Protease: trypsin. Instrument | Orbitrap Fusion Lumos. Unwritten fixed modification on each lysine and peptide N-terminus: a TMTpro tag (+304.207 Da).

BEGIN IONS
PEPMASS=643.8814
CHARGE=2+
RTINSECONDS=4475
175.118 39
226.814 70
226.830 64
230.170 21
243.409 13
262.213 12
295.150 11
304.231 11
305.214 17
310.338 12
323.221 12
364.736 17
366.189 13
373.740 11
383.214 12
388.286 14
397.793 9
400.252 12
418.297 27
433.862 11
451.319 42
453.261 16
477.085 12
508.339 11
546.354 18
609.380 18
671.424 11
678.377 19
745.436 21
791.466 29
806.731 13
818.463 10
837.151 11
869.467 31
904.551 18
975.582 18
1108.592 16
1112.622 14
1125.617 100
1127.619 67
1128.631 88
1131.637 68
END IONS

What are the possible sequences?
IMELIAHR (confident)

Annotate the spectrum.
175.118 = y1, 295.150 = y2-NH3, 305.214 = cleaved tag, 366.189 = y3-NH3, 383.214 = y3, 418.297 = b1, 609.380 = y5, 678.377 = b3, 791.466 = b4, 869.467 = y7, 904.551 = b5, 975.582 = b6

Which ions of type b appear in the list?
b1, b3, b4, b5 and b6.

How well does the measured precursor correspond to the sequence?
The error is -1.5 ppm, given a calculated m/z of 643.8823.